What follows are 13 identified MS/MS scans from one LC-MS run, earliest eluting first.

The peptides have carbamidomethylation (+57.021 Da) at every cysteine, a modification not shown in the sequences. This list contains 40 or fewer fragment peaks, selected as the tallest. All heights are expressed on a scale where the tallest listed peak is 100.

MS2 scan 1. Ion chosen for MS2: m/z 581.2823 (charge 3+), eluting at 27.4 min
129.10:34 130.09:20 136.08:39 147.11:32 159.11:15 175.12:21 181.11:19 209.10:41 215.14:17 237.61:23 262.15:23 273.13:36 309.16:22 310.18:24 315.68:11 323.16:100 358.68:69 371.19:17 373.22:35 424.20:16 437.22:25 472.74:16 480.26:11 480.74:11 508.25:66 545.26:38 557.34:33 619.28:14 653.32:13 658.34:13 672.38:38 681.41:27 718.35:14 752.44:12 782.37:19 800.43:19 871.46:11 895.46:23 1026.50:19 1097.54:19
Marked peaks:
147.11  y1
310.18  y2
653.32  y6
782.37  y7
895.46  y8
1026.50  y9
1097.54  y10
209.10  b2
437.22  b4
508.25  b5
323.16  b6^2
358.68  b7^2
424.20  b8^2
480.74  b9^2
545.26  b10^2
129.10  y1-18
130.09  y1-17
181.11  a2
480.26  a5
371.19  internal-AEVA
136.08  immonium Y
Shortlist: {"HAEVAHAMLENGTAYK": "very high"}
Elemental formula: C75H116N22O24S
Calculated monoisotopic mass: 1740.8254 Da
Error: -0.2 ppm
Further peaks fit a co-eluting peptide: HGAHAAITNAQDALPTR (3+), giving y1 175.12, y3 373.22, y5 557.34, b7 658.34, y8 871.46

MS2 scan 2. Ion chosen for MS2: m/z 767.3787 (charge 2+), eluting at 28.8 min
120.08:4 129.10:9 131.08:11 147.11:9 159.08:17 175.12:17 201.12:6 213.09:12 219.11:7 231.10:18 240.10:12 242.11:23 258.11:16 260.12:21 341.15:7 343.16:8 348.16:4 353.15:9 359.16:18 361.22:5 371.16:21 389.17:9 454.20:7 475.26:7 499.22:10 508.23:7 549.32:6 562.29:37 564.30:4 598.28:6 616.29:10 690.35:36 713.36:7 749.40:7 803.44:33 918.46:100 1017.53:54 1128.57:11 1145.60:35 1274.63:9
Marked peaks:
175.12  y1
361.22  y3
475.26  y4
562.29  y5
690.35  y6
803.44  y7
918.46  y8
1017.53  y9
1145.60  y10
1274.63  y11
159.08  b2
260.12  b3
389.17  b4
616.29  b6
1128.57  y10-17
564.30  y10-18^2
242.11  b3-18
371.16  b4-18
499.22  b5-18
598.28  b6-18
131.08  a2
213.09  internal-TE-18
231.10  internal-TE
240.10  internal-EQ-18
258.11  internal-EQ
341.15  internal-TEQ-18
343.16  internal-QVD
359.16  internal-TEQ
Shortlist: {"SATEQVDLQSNSVR": "very high"}
Elemental formula: C61H104N20O26
Calculated monoisotopic mass: 1532.7431 Da
Error: -0.1 ppm

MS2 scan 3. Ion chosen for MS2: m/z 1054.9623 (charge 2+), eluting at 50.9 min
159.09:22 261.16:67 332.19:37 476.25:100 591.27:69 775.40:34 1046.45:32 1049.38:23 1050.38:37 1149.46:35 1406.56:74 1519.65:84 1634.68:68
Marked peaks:
261.16  y2
332.19  y3
476.25  y5
591.27  y6
775.40  y8
1049.38  b9
1046.45  prec-17^2
159.09  immonium W
Shortlist: {"AMSDERDEDVWAIDGSANK": "high"}
Elemental formula: C86H133N25O35S
Calculated monoisotopic mass: 2107.9117 Da
Error: -0.8 ppm

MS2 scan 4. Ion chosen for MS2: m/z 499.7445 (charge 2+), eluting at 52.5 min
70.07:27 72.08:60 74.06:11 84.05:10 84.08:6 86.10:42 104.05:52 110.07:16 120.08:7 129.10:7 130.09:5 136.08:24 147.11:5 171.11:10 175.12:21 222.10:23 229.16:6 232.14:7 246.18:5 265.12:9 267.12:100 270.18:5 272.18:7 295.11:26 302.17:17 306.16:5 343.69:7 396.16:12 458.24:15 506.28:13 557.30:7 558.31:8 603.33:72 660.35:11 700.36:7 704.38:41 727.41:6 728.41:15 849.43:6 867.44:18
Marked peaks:
175.12  y1
306.16  y2
506.28  y4
603.33  y5
302.17  y5^2
704.38  y6
867.44  y7
295.11  b2
396.16  b3
343.69  y6-18^2
849.43  y7-18
267.12  a2
265.12  internal-YT
70.07  immonium P
74.06  immonium T
86.10  immonium L/I
104.05  immonium M
136.08  immonium Y
Shortlist: {"MYTPSLMR": "very high"}
Elemental formula: C43H71N11O12S2
Calculated monoisotopic mass: 997.4725 Da
Error: +1.9 ppm
Further peaks fit a co-eluting peptide: LGVGLVPEGR (2+), giving b2 171.11, y2 232.14, b3 270.18, y4 458.24, y5 557.30, y7 727.41

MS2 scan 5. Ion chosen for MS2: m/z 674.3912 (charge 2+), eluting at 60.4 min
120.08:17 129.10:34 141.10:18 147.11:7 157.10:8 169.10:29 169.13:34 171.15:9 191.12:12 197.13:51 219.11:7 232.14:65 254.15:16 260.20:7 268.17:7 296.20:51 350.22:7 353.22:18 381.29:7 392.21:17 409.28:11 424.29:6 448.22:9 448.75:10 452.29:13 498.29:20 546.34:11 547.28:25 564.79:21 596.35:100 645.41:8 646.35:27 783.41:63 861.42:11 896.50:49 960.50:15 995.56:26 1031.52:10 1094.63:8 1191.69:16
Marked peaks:
232.14  y2
448.22  y4
547.28  y5
646.35  y6
783.41  y7
392.21  y7^2
896.50  y8
448.75  y8^2
995.56  y9
498.29  y9^2
1094.63  y10
1191.69  y11
596.35  y11^2
157.10  b2
254.15  b3
353.22  b4
452.29  b5
129.10  a2
424.29  a5
169.13  internal-VP-28
197.13  internal-VP
296.20  internal-VPV
350.22  internal-VIH
409.28  internal-PVVI
546.34  internal-PVVIH
645.41  internal-PVVIHV
Shortlist: {"GVPVVIHVVTDGR": "very high"}
Elemental formula: C60H102N18O17
Calculated monoisotopic mass: 1346.7670 Da
Error: +0.6 ppm

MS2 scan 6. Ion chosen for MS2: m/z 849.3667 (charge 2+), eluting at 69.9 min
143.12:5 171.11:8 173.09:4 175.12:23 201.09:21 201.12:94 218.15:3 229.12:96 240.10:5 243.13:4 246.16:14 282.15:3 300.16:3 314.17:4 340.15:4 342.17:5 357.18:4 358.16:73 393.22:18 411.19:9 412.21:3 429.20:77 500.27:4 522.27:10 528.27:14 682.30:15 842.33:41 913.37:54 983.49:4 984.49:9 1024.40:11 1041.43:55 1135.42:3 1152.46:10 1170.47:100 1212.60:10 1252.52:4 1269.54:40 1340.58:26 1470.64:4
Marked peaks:
175.12  y1
246.16  y2
393.22  y3
522.27  y4
682.30  y5
842.33  y6
913.37  y7
1041.43  y8
1170.47  y9
1269.54  y10
1340.58  y11
229.12  b2
358.16  b3
429.20  b4
528.27  b5
1024.40  y8-17
1152.46  y9-18
1252.52  y10-17
340.15  b3-18
411.19  b4-18
201.12  a2
500.27  a5
143.12  internal-AV-28
171.11  internal-AV
173.09  internal-EA-28
201.09  internal-EA
243.13  internal-LE
282.15  internal-EAV-18
300.16  internal-EAV
314.17  internal-LEA
357.18  internal-VEQ
Shortlist: {"DLEAVEQACCEFAR": "very high"}
Elemental formula: C69H108N20O26S2
Calculated monoisotopic mass: 1696.7185 Da
Error: +0.2 ppm

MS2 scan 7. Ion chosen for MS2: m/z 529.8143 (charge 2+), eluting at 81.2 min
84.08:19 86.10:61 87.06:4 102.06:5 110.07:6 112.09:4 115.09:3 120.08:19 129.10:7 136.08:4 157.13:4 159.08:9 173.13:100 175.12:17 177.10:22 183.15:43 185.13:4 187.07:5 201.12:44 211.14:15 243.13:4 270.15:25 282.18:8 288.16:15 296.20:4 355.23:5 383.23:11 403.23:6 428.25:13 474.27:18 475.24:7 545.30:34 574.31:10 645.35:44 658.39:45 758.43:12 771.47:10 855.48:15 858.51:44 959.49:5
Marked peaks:
175.12  y1
403.23  y3
474.27  y4
545.30  y5
658.39  y6
771.47  y7
858.51  y8
201.12  b2
288.16  b3
270.15  b3-18
383.23  b4-18
173.13  a2
157.13  internal-LA-28
185.13  internal-LA
355.23  internal-LAAV
86.10  immonium L/I
102.06  immonium E
112.09  immonium R-17
Shortlist: {"SLSILAAVER": "very high"}
Elemental formula: C46H83N13O15
Calculated monoisotopic mass: 1057.6132 Da
Error: +0.8 ppm
Further peaks fit a co-eluting peptide: GFPIAVWNR (2+), giving y4 574.31, y5 645.35, y6 758.43, y7 855.48

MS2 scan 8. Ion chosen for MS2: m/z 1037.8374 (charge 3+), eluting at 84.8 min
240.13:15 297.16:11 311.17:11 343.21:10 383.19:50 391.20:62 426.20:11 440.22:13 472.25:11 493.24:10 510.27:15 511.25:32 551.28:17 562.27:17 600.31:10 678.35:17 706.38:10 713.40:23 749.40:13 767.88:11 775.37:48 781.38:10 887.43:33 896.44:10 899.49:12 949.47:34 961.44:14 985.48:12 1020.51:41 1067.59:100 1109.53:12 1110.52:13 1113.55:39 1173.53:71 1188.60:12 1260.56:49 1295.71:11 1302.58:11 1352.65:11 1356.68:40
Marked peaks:
391.20  y3
775.37  y7
961.44  y8
1173.53  y10
1260.56  y11
440.22  b5
511.25  b6
949.47  b11
1020.51  b12
1188.60  b14
1356.68  b16
1109.53  y10-64
493.24  b6-18
240.13  internal-APA
297.16  internal-PAQ
311.17  internal-APAA
383.19  internal-PVAD
510.27  internal-PAQAAA
551.28  internal-PAPVAD
Shortlist: {"AEAPAAPAQAAAPAPAPVADLSPDWPEGTPM(ox)K": "high"}
Elemental formula: C138H211N35O45S
Calculated monoisotopic mass: 3110.5019 Da
Error: -3.7 ppm

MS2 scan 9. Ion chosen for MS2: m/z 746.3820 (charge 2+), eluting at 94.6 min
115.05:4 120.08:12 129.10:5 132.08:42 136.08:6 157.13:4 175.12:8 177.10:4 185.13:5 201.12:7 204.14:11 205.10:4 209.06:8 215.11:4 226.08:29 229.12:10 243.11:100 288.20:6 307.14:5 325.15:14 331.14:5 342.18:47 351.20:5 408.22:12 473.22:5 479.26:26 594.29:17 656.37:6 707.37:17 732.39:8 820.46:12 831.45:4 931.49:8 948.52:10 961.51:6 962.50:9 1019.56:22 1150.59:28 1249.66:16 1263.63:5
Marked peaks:
204.14  y2
351.20  y3
408.22  y4
479.26  y5
594.29  y6
707.37  y7
820.46  y8
948.52  y9
1019.56  y10
1150.59  y11
1249.66  y12
243.11  b2
342.18  b3
473.22  b4
129.10  y1-18
931.49  y9-17
226.08  b2-17
325.15  b3-17
215.11  a2
177.10  internal-GF-28
201.12  internal-LD-28
205.10  internal-GF
229.12  internal-LD
331.14  internal-MAQ
120.08  immonium F
Shortlist: {"NQVMAQLLDAGFGK": "very high"}
Elemental formula: C65H106N18O20S
Calculated monoisotopic mass: 1490.7551 Da
Error: -3.8 ppm

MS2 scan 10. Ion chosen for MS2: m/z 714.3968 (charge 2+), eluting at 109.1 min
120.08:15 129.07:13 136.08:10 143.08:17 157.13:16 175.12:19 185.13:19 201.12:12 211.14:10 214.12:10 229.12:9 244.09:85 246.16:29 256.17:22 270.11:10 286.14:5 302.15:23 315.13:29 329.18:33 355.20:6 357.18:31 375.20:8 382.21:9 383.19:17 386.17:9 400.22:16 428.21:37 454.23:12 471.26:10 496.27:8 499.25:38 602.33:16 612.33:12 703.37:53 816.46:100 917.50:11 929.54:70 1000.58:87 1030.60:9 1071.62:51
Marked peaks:
175.12  y1
246.16  y2
375.20  y3
703.37  y6
816.46  y7
929.54  y8
1000.58  y9
1071.62  y10
129.07  b2
244.09  b3
357.18  b4
428.21  b5
499.25  b6
612.33  b7
471.26  y4-17
400.22  y7-17^2
329.18  a4
143.08  internal-AA
157.13  internal-LA-28
185.13  internal-LA
201.12  internal-DL-28
229.12  internal-DL
256.17  internal-LAA
286.14  internal-GDL
Shortlist: {"AGDLAAILTNLEAR": "very high"}
Elemental formula: C61H106N18O21
Calculated monoisotopic mass: 1426.7780 Da
Error: +0.7 ppm

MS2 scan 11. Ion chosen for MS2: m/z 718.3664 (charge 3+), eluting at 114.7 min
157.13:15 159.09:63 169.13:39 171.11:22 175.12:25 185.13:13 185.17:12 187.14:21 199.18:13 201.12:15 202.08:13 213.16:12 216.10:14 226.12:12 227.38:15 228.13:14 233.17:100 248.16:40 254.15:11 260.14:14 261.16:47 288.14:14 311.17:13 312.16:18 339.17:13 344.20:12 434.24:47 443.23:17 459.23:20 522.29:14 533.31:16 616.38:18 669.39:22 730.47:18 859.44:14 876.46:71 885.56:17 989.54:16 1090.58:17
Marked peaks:
248.16  y2
434.24  y3
533.31  y4
876.46  y7
989.54  y8
1090.58  y9
261.16  b2
859.44  y7-17
344.20  b3-18
233.17  a2
202.08  internal-NS
216.10  internal-SQ
228.13  internal-LN
260.14  internal-TW-28
288.14  internal-TW
443.23  internal-NTQV
159.09  immonium W
Shortlist: {"FLTWWNSQTLNTQVWTK": "high"}
Elemental formula: C102H145N25O27
Calculated monoisotopic mass: 2152.0742 Da
Error: +1.5 ppm

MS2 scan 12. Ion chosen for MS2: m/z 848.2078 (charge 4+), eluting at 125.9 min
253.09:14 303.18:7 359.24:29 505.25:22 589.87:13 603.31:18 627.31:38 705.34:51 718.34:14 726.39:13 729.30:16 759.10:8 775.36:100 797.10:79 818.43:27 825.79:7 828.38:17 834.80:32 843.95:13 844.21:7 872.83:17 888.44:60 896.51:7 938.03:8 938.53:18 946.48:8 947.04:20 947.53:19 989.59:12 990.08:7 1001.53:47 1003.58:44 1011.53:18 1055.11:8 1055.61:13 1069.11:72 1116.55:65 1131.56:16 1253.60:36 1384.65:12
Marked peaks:
359.24  y3
603.31  y5
718.34  y6
775.36  y7
888.44  y8
1001.53  y9
1116.55  y10
1253.60  y11
627.31  y11^2
1384.65  y12
589.87  b10^2
896.51  b16^2
947.04  b17^2
1003.58  b18^2
1069.11  b19^2
797.10  b21^3
834.80  b22^3
938.03  b17-18^2
938.53  b17-17^2
843.95  prec-17^4
253.09  internal-HD
844.21  prec-17^4 M+1
Shortlist: {"TRLPINITIRPLACTATIMHDLIGDEDLAR": "high"}
Elemental formula: C146H249N43O45S2
Calculated monoisotopic mass: 3388.7959 Da
Error: +1.8 ppm

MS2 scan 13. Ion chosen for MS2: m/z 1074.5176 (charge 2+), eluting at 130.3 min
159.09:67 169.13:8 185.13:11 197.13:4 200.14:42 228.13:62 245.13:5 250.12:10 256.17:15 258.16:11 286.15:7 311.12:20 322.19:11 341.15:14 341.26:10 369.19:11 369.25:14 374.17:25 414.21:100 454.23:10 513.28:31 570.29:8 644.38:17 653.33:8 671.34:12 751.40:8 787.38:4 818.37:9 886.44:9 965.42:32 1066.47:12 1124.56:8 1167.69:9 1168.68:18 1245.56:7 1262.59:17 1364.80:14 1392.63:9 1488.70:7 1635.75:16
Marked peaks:
311.12  y2
965.42  y8
1066.47  y9
1262.59  y11
1635.75  y14
228.13  b2
414.21  b3
513.28  b4
886.44  b7
1245.56  y11-17
200.14  a2
169.13  internal-VP-28
197.13  internal-VP
245.13  internal-PF
258.16  internal-WV-28
286.15  internal-WV
341.15  internal-PEN
374.17  internal-PFE
454.23  internal-PENL
570.29  internal-PFEPV
671.34  internal-PFEPVT
159.09  immonium W
Shortlist: {"NIWVPFEPVTPENLSNYE": "high"}
Elemental formula: C100H142N22O31
Calculated monoisotopic mass: 2147.0211 Da
Error: -0.2 ppm
Further peaks fit a co-eluting peptide: LAALLADNPVPVVLDPVMVAK (2+), giving b2 185.13, b3 256.17, b4 369.25, y6 644.38, y11 1167.69

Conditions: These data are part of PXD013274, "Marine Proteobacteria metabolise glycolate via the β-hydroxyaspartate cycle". Origin (species): Paracoccus denitrificans PD1222. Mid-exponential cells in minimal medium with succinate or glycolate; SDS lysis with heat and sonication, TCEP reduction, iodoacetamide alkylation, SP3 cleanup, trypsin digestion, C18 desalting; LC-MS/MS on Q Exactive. Sample details: strain: PD1222; material: cells; time: mid-exponential phase; extract: SDS lysate, tryptic peptides (SP3). Proteolysis: trypsin. Instrument | Q Exactive.